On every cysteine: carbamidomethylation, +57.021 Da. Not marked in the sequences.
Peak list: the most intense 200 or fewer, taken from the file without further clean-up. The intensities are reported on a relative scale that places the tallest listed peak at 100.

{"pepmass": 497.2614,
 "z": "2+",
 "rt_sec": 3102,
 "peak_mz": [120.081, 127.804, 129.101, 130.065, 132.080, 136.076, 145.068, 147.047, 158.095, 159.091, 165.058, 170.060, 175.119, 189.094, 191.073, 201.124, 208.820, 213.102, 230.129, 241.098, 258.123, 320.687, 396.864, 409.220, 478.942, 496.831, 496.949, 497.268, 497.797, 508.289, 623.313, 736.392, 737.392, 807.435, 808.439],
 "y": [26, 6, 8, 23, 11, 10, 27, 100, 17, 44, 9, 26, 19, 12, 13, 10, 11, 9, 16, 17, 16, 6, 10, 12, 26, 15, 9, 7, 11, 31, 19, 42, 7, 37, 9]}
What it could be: {"WALDVFSR": "99%"}
Formula: C47H68N12O12
Error: +0.3 ppm
Explained intensity: 44%
Bond coverage: 6 of 7
Neutral mass: 992.508 Da
Interpreted peaks: Imm-F at 120.08, y1-NH3 at 158.10, Imm-W at 159.09, y1 at 175.12, a2 at 230.13, b2 at 258.12, y3 at 409.22, y4 at 508.29, y5 at 623.31, y6 at 736.39, y6 isotope at 737.39, y7 at 807.44, y7 isotope at 808.44

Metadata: Proteolytic enzyme: trypsin. Spectra were recorded on Q Exactive using HCD fragmentation.